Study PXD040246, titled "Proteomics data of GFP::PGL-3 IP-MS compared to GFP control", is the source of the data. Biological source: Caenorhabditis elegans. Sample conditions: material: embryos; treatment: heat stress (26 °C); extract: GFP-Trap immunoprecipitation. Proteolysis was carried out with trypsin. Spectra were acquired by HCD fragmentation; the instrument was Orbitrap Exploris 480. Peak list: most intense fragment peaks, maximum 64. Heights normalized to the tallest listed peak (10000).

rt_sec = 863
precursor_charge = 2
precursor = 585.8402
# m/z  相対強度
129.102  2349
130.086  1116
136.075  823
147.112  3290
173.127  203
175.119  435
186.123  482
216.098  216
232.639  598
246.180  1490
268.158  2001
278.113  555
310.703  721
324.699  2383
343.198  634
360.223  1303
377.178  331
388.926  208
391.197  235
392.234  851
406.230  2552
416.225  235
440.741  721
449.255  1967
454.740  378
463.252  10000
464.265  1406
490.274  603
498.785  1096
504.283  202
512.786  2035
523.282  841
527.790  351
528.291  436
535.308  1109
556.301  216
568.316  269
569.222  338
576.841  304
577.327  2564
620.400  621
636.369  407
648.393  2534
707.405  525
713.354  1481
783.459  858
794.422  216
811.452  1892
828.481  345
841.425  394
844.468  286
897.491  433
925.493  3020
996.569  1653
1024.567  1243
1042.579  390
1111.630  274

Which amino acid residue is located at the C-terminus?
K (lysine).

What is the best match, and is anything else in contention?
RAVHALYNVK (prob. 0.99)

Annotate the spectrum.
129.102 → y1-H2O
130.086 → y1-NH3
136.075 → immonium Y
147.112 → y1
246.180 → y2
268.158 → b5++
278.113 → int(YN)
324.699 → b6++
343.198 → y3-NH3
360.223 → y3
377.178 → int(YNV)
391.197 → int(LYN)
406.230 → b7++
454.740 → b8-NH3++
463.252 → b8++
512.786 → b9++
523.282 → y4
535.308 → b5
577.327 → parent-NH3++
620.400 → a6
636.369 → y5
648.393 → b6
707.405 → y6
783.459 → a7
794.422 → b7-NH3
811.452 → b7
844.468 → y7
925.493 → b8
996.569 → a9
1024.567 → b9